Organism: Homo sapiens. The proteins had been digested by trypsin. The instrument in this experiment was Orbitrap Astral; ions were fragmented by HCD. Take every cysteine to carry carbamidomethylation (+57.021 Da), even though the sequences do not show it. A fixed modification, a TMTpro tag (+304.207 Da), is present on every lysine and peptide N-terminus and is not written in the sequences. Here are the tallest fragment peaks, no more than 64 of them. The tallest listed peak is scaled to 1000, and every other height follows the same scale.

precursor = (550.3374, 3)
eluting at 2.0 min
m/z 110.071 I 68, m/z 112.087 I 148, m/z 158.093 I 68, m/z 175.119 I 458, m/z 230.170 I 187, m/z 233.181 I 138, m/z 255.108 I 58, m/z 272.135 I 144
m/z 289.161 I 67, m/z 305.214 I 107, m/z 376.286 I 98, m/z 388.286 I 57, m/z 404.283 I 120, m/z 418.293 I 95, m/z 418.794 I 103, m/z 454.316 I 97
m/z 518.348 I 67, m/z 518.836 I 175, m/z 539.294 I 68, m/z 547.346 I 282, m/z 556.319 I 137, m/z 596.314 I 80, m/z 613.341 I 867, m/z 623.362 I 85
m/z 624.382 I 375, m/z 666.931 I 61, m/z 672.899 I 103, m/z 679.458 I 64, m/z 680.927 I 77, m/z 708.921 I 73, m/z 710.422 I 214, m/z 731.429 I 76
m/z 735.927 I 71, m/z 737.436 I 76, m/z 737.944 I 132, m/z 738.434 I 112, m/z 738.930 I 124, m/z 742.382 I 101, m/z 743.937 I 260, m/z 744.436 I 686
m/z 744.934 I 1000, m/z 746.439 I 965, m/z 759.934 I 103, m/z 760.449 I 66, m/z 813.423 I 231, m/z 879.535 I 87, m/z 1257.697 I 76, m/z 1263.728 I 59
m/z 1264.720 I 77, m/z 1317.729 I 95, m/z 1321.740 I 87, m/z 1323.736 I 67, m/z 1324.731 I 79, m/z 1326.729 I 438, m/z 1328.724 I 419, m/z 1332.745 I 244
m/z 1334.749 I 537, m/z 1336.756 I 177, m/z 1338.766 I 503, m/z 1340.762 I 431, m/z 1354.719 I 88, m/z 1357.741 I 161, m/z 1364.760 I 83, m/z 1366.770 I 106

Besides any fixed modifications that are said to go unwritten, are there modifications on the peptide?
No, none to report.

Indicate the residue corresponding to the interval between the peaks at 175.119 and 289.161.
For a gap of 114.042, the match is asparagine (N), with residue mass 114.043.

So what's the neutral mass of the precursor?
1647.990 Da, i.e. (m/z − 1.00728) × 3.

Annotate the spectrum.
{"R-17 immonium": 112.087, "y1-17": 158.093, "y1": 175.119, "y2-17": 272.135, "y2": 289.161, "cleaved tag": 305.214, "a1": 376.286, "b1": 404.283, "b2^2": 418.794, "b3^2": 454.316, "b4^2": 518.836, "y5-17": 539.294, "b5^2": 547.346, "y5": 556.319, "y6-17": 596.314, "y6": 613.341, "y9^2": 623.362, "b7^2": 624.382, "b8^2": 680.927, "b9^2": 737.944, "y7": 742.382, "y8": 813.423}

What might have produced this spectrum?
#1 VKAEGPGLNR	0.99

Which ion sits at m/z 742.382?
The m/z 742.382 peak is y7, meaning the last 7 residues (EGPGLNR), charge 1+.

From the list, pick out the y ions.
y1, y2, y5, y6, y7, y8 and y9.

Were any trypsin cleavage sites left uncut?
Yes, 1; the enzyme did not cut after K2.

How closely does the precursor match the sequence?
The error is -0.8 ppm, given a calculated m/z of 550.3379.